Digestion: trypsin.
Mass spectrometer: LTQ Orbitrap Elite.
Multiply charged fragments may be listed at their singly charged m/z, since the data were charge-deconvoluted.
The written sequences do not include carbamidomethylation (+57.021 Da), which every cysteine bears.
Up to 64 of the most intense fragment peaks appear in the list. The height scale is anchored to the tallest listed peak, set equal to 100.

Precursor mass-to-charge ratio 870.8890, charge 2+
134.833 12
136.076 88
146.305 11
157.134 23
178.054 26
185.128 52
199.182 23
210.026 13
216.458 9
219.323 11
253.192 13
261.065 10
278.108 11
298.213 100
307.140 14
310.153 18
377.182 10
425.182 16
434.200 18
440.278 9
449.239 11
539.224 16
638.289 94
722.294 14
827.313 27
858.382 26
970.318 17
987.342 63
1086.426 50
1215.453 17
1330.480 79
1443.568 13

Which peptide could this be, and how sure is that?
ALLIDEVCCQNDGPH
Confidence in the match: 99%

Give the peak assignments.
a2	157.134
b2	185.128
b3	298.213
y3	310.153
y4	425.182
y5	539.224
y12^2	722.294
y7	827.313
y8-NH3	970.318
y8	987.342
y9	1086.426
y10	1215.453
y11	1330.480
y12	1443.568

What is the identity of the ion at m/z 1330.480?
That peak, m/z 1330.480, is y11: the last 11 residues (DEVCCQNDGPH), charge 1+.

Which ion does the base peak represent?
m/z 298.213 is identified as b3, representing the first 3 residues (ALL), charge 1+.

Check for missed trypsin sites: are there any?
No missed cleavages.

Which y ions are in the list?
y3, y4, y5, y7, y8, y9, y10, y11 and y12.